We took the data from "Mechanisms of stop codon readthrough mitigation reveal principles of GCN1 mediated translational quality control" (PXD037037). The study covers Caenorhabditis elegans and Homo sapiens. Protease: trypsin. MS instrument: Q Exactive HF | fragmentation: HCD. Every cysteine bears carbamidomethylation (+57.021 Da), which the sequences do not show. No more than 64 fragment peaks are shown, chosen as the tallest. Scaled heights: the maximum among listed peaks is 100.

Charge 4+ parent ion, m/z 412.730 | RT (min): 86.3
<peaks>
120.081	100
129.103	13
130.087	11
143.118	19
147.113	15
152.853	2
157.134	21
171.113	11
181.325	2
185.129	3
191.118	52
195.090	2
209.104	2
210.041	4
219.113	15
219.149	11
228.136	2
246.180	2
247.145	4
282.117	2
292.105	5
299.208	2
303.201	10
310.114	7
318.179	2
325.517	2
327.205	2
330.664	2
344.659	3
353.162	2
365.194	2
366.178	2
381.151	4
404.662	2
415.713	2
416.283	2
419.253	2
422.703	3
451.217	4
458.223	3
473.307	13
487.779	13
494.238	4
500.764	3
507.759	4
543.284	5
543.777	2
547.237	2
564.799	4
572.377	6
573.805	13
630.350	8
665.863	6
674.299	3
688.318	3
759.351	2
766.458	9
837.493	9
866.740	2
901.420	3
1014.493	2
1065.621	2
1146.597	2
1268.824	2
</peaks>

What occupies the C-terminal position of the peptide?
K, lysine.

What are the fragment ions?
y1+ 147.113
y2+ 246.180
y3+ 303.201
y4+ 416.283
y5+ 473.307
y6+ 572.377
y8+ 766.458
y9+ 837.493
y9++ 419.253
y10++ 487.779
y10+++ 325.517
y12+ 1146.597
y12++ 573.805
y13++ 630.350
y14++ 665.863
b2+ 219.113
b3+ 318.179
y1-H2O+ 129.103
y1-NH3+ 130.087
y12-H2O++ 564.799
a2+ 191.118
internal VA-CO 143.118
internal AI-CO 157.134
internal VA 171.113
internal AI 185.129
internal GH 195.090
internal HA 209.104
internal FV-CO 219.149
internal GLG 228.136
internal FV 247.145
internal GDH 310.114
internal VGLG 327.205
internal AGHV 365.194
internal GDHA 381.151
immonium F 120.081

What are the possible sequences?
AFVAIGDHAGHVGLGVK, probability 99%

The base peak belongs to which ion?
m/z 120.081 = immonium F; the immonium ion of phenylalanine.

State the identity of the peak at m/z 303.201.
Peak at m/z 303.201, assigned y3+: the last 3 residues (GVK), charge 1+.